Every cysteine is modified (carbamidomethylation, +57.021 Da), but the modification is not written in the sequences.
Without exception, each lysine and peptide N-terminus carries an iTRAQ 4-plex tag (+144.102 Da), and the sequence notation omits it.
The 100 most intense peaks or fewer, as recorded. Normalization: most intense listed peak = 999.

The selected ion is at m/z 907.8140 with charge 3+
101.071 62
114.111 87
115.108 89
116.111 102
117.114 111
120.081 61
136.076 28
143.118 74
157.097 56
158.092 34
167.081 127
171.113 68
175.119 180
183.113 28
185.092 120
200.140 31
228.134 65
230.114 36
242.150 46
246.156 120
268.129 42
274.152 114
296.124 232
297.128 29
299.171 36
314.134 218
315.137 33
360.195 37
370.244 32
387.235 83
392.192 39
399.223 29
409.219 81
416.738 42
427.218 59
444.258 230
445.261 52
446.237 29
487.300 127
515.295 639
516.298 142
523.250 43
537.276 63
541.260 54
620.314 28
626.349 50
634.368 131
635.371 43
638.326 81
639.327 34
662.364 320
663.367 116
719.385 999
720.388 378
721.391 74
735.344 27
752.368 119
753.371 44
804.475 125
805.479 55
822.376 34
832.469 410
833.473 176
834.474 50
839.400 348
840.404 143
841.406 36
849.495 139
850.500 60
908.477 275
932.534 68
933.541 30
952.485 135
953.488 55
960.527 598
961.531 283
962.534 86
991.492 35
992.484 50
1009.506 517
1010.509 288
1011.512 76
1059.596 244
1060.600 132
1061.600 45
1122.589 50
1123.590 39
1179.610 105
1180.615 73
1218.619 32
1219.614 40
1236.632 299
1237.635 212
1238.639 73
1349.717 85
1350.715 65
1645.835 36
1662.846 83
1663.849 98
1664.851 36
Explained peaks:
175.119 → y1
246.156 → y2
409.219 → y3
537.276 → y4
638.326 → y5
752.368 → y6
839.400 → y7
952.485 → y8
1009.506 → y9
1122.589 → y10
1179.610 → y11
1236.632 → y12
1349.717 → y13
1662.846 → y16
274.152 → b1
387.235 → b2
444.258 → b3
515.295 → b4
662.364 → b5
719.385 → b6
832.469 → b7
960.527 → b8
1059.596 → b9
158.092 → y1-NH3
392.192 → y3-NH3
620.314 → y5-H2O
735.344 → y6-NH3
822.376 → y7-NH3
991.492 → y9-H2O
992.484 → y9-NH3
1218.619 → y12-H2O
1219.614 → y12-NH3
487.300 → a4
634.368 → a5
804.475 → a7
932.534 → a8
143.118 → internal LG-CO
157.097 → internal PS-CO
167.081 → internal PS-H2O
171.113 → internal LG
185.092 → internal PS
200.140 → internal QV-CO
228.134 → internal QV
230.114 → internal TQ
242.150 → internal LQ
296.124 → internal PSE-H2O
299.171 → internal GLQ
314.134 → internal PSE
427.218 → internal PSEL
446.237 → internal FGLQ
541.260 → internal PSELGG
101.071 → Imm-Q
120.081 → Imm-F
136.076 → Imm-Y
114.111 → reporter
115.108 → reporter
116.111 → reporter
117.114 → reporter
297.128 → internal PSE-H2O iso1
315.137 → internal PSE iso1
445.261 → b3 iso1
516.298 → b4 iso1
635.371 → a5 iso1
639.327 → y5 iso1
663.367 → b5 iso1
720.388 → b6 iso1
721.391 → b6 iso2
753.371 → y6 iso1
805.479 → a7 iso1
833.473 → b7 iso1
834.474 → b7 iso2
840.404 → y7 iso1
841.406 → y7 iso2
933.541 → a8 iso1
953.488 → y8 iso1
961.531 → b8 iso1
962.534 → b8 iso2
1010.509 → y9 iso1
1011.512 → y9 iso2
1060.600 → b9 iso1
1061.600 → b9 iso2
1123.590 → y10 iso1
1180.615 → y11 iso1
1237.635 → y12 iso1
1238.639 → y12 iso2
1350.715 → y13 iso1
1663.849 → y16 iso1
1664.851 → y16 iso2
Matches: {"ELGAFGLQVPSELGGLGLSNTQYAR": "high, 99%"}
Modifications: only the fixed ones
Molecular formula: C118[13C]3H193N32[15N]O38
Explained intensity: 93%
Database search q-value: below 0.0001
Residues the ladder does not order: P10-E12

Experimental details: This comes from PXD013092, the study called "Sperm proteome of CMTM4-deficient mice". The sample analysed here came from Mus musculus. Peptides were generated by digestion with trypsin. Acquisition was done on Q Exactive.